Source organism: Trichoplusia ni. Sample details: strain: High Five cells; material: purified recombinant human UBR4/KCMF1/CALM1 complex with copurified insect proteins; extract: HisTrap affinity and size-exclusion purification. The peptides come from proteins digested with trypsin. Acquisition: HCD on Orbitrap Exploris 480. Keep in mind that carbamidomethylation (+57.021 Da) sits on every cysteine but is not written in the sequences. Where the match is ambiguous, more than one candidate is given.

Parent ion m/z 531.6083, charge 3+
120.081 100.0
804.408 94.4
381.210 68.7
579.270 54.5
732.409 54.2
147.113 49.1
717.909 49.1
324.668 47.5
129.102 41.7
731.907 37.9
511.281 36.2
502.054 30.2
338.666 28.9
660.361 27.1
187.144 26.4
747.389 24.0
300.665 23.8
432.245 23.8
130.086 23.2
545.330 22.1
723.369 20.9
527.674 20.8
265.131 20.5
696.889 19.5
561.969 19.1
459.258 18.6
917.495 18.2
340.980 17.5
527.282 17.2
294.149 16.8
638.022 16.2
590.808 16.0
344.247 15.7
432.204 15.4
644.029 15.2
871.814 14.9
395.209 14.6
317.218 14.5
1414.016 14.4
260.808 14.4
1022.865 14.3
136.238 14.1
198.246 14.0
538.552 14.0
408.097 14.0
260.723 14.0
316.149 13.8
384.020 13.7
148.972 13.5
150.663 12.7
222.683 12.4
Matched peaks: y1 147.113 | y3 317.218 | y4 432.245 | y5 545.330 | y6 660.361 | y7 747.389 | y8 804.408 | y9 917.495 | y14²⁺ 723.369 | b5 579.270 | b6²⁺ 338.666 | b7²⁺ 395.209 | y1-H2O 129.102 | y1-NH3 130.086 | y11-H2O²⁺ 527.282 | int(SDI) 316.149 | int(SRMG) 432.204 | Imm-F 120.081
Putative peptide: FSRMGPLGSDIDAVK
How sure: 99%
Other candidates: none
PTMs: none; Chemical formula: C69H113N19O22S; Error: +0.2 ppm; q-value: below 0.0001; Source protein: Uncharacterized protein LOC113494126 isoform X1 (LOC113494126, A0A7E5VIJ3); Residues: 7834-7848; Protein's organism: Trichoplusia ni